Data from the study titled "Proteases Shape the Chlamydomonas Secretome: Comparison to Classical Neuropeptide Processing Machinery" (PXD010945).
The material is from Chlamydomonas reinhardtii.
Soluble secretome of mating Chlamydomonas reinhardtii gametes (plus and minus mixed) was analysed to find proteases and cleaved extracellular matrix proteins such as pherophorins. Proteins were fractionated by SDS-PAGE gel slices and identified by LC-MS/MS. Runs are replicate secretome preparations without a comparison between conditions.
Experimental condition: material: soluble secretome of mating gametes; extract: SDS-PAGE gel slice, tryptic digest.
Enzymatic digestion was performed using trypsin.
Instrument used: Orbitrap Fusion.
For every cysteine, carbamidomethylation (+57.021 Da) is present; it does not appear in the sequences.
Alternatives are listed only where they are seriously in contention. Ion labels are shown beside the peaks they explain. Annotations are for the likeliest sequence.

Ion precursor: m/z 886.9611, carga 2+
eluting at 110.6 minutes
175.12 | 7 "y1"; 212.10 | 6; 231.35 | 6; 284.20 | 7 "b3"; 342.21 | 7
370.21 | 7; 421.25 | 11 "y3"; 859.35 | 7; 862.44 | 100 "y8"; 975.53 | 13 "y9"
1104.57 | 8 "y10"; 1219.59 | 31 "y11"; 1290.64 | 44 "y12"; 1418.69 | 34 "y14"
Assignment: LGLAGAADELPASADFVR (99%)
Mods: none
Monoisotopic mass: 1771.9105 Da
Bond coverage: 9 of 17
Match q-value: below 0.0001
Protein: Uncharacterized protein (CHLRE_02g079450v5, A0A2K3E0F6)
Location: 552-569
Measured neutral mass: 1771.908 Da
Stretches of unproven order: L1-L3, G5-A6, P11-D15, F16-V17